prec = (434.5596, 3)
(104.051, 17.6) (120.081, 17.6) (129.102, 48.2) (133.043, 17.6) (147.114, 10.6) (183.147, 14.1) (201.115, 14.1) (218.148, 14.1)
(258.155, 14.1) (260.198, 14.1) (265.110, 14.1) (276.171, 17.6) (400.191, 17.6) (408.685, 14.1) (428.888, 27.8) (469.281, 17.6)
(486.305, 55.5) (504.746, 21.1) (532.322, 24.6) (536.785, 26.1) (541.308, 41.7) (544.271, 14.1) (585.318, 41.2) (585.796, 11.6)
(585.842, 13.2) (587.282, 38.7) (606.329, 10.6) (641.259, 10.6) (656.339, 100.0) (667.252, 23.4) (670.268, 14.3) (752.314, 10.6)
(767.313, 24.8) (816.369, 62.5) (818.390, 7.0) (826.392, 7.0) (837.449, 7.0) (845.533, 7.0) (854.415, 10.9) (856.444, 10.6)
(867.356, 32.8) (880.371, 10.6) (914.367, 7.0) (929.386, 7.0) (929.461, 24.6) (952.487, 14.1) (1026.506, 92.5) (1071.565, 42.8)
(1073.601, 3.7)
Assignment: KFPLC[Carbamidomethyl]DGSHIK
Estimated confidence: secure
Runners-up: none in contention
Modified residues: carbamidomethylation on C5; Molecular formula: C58H92N16O16S; Calculated monoisotopic mass: 1300.6598 Da; Precursor mass error: -2.2 ppm; Bonds covered: 9 of 10; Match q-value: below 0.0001; Residues whose order the peaks leave open: S8-H9
Labelled peaks:
| m/z | ion |
|---|---|
| 656.339 | y6 |
| 1026.506 | y9 |
| 816.369 | y7 |
| 486.305 | b4 |
| 129.102 | y1-18 |
| 541.308 | y5 |
| 587.282 | y10^2+ |
| 428.888 | parent-17^3+ |
| 929.461 | y8 |
| 504.746 | y9-18^2+ |
| 120.081 | F immonium |
| 133.043 | C(cam) immonium |
| 276.171 | b2 |
| 469.281 | b4-17 |
| 258.155 | b2-18 |
| 260.198 | y2 |
| 408.685 | y7^2+ |
| 147.114 | y1 |
| 818.390 | b7 |

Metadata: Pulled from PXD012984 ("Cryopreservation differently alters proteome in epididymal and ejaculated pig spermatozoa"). The sample originates from Sus scrofa domesticus. Sample conditions: material: spermatozoa. Digestion of the proteins employed trypsin. For these measurements the instrument was TripleTOF 5600.